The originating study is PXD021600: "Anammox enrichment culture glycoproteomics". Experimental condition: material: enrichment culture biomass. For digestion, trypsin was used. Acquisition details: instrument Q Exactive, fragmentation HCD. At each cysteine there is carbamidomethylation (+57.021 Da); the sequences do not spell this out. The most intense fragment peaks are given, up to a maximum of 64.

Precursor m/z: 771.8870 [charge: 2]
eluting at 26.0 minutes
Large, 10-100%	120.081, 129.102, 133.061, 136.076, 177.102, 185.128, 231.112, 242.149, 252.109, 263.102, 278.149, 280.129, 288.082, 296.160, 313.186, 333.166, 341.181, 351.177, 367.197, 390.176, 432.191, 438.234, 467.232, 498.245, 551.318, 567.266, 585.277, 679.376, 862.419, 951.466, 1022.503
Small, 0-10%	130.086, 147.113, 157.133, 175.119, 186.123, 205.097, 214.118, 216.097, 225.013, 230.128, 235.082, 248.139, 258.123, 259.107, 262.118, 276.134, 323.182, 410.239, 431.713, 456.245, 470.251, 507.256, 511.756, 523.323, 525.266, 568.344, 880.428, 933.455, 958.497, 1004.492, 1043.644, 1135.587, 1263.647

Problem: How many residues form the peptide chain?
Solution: Its length is 14 residues.

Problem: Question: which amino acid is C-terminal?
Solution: N, that is, asparagine.

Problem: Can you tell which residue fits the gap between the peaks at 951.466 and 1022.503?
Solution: Subtraction gives 71.037, which matches the residue mass of alanine (A) (71.037).

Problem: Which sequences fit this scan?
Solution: HNVFSPPTAALQFN
P(correct): 99%

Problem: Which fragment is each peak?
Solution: 120.08 imm(F) | 133.06 y1 | 157.13 int. AL-CO | 185.13 int. AL | 186.12 int. NV-CO | 214.12 int. NV | 235.08 b2-NH3 | 242.15 int. LQ | 248.14 int. QF-CO | 252.11 b2 | 262.12 y2-H2O | 263.10 y2-NH3 | 276.13 int. QF | 278.15 int. PPT-H2O | 280.13 y2 | 296.16 int. PPT | 313.19 int. ALQ | 323.18 a3 | 333.17 b3-H2O | 341.18 int. PTAA | 351.18 b3 | 367.20 int. PPTA | 390.18 y3-H2O | 431.71 b8-H2O^2 | 438.23 int. PPTAA | 467.23 b9-H2O^2 | 470.25 a4 | 498.25 b4 | 511.76 b10^2 | 551.32 int. PPTAAL | 567.27 b5-H2O | 585.28 b5 | 862.42 b8-H2O | 880.43 b8 | 933.46 b9-H2O | 951.47 b9 | 958.50 y9 | 1004.49 b10-H2O | 1022.50 b10 | 1135.59 b11 | 1263.65 b12

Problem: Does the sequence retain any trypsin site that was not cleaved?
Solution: No.

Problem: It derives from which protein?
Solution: Rhamnogalacturonan lyase domain-containing protein (kustd1699, Q1PZD9, Kuenenia stuttgartiensis), residues 155 to 168 (shared; other genes: 2).

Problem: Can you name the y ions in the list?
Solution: y1, y2 and y9.

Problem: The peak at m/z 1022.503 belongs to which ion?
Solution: m/z 1022.503 = b10; the first 10 residues (HNVFSPPTAA), charge 1+.